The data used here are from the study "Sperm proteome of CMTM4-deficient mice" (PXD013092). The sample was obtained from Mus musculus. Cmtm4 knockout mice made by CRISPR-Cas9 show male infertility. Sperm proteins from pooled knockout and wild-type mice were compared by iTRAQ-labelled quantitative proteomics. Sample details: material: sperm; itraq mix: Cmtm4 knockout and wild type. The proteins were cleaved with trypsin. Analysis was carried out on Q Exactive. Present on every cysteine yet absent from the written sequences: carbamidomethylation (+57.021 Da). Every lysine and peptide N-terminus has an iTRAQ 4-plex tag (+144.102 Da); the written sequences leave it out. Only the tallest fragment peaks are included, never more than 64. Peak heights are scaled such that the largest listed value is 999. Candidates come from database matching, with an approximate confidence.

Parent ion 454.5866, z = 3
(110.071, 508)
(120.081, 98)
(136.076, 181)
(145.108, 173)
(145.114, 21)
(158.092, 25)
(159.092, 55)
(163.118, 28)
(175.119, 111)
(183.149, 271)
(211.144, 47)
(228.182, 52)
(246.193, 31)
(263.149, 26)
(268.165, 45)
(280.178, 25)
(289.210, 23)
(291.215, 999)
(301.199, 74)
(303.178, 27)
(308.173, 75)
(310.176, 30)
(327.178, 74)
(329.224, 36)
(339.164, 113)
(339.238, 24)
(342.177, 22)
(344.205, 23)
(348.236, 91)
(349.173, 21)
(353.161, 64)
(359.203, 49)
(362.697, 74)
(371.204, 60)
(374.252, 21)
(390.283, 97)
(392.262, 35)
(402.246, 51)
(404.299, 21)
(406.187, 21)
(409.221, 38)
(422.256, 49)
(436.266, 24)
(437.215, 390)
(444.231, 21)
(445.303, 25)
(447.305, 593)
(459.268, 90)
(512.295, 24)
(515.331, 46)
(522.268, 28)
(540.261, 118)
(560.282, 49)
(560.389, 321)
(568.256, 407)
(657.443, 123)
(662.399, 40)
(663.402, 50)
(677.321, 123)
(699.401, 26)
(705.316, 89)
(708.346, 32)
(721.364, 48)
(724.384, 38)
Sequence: YEMHPLGVK, probability 99%
Mods: only the fixed ones
Molecular formula: C57[13C]6H100N14[15N]2O15S
Error: -2.7 ppm
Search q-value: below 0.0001
Protein: D-beta-hydroxybutyrate dehydrogenase, mitochondrial (Bdh1, Q80XN0)
Protein positions: 224-232
Taxon: Mus musculus
Stretches of unproven order: none
Matched peaks:
(110.071, 508) = immonium H
(120.081, 98) = unassigned
(136.076, 181) = immonium Y
(145.108, 173) = tag ion
(145.114, 21) = unassigned
(158.092, 25) = unassigned
(159.092, 55) = unassigned
(163.118, 28) = unassigned
(175.119, 111) = unassigned
(183.149, 271) = internal PL-CO
(211.144, 47) = internal PL
(228.182, 52) = unassigned
(246.193, 31) = unassigned
(263.149, 26) = unassigned
(268.165, 45) = internal PLG
(280.178, 25) = a1
(289.210, 23) = unassigned
(291.215, 999) = y1
(301.199, 74) = unassigned
(303.178, 27) = unassigned
(308.173, 75) = b1
(310.176, 30) = unassigned
(327.178, 74) = unassigned
(329.224, 36) = y5^2
(339.164, 113) = unassigned
(339.238, 24) = unassigned
(342.177, 22) = unassigned
(344.205, 23) = unassigned
(348.236, 91) = unassigned
(349.173, 21) = unassigned
(353.161, 64) = b4^2
(359.203, 49) = unassigned
(362.697, 74) = unassigned
(371.204, 60) = unassigned
(374.252, 21) = unassigned
(390.283, 97) = y2
(392.262, 35) = unassigned
(402.246, 51) = unassigned
(404.299, 21) = unassigned
(406.187, 21) = unassigned
(409.221, 38) = a2
(422.256, 49) = unassigned
(436.266, 24) = unassigned
(437.215, 390) = b2
(444.231, 21) = unassigned
(445.303, 25) = unassigned
(447.305, 593) = y3
(459.268, 90) = unassigned
(512.295, 24) = unassigned
(515.331, 46) = unassigned
(522.268, 28) = unassigned
(540.261, 118) = a3
(560.282, 49) = unassigned
(560.389, 321) = y4
(568.256, 407) = b3
(657.443, 123) = y5
(662.399, 40) = unassigned
(663.402, 50) = unassigned
(677.321, 123) = a4
(699.401, 26) = unassigned
(705.316, 89) = b4
(708.346, 32) = unassigned
(721.364, 48) = unassigned
(724.384, 38) = unassigned